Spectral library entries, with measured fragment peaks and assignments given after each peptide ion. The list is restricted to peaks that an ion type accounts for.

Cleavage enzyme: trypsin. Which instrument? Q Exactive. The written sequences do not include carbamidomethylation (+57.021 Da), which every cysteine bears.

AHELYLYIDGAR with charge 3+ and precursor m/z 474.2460
(102.0555 2) = immonium E
(110.0715 17) = immonium H
(112.0874 2) = immonium R-17
(136.0759 100) = immonium Y
(158.0926 8) = y1-17
(173.0558 3) = internal DG
(175.1193 22) = y1
(181.1091 2) = a2
(201.1240 2) = internal ID-28
(209.1035 15) = b2
(229.1186 2) = internal ID
(229.1302 2) = y2-17
(244.0938 2) = internal DGA
(246.1568 2) = y2
(249.1598 15) = internal LY-28
(267.1083 6) = internal HE
(277.1557 3) = internal LY
(286.1528 6) = y3-17
(303.1779 78) = y3
(320.1360 2) = b3-18
(338.1461 37) = b3
(362.1817 4) = internal HEL-18
(380.1942 3) = internal HEL
(401.1783 8) = y4-17
(418.2050 72) = y4
(423.2363 4) = a4
(451.2305 35) = b4
(514.2627 3) = y5-17
(531.2896 55) = y5
(543.2580 2) = internal HELY
(586.2986 15) = a5
(596.2876 2) = b5-18
(614.2936 55) = b5
(694.3522 33) = y6
(699.3840 9) = a6
(727.3779 37) = b6
(862.4467 2) = a7
(890.4429 7) = b7
P(correct): 99%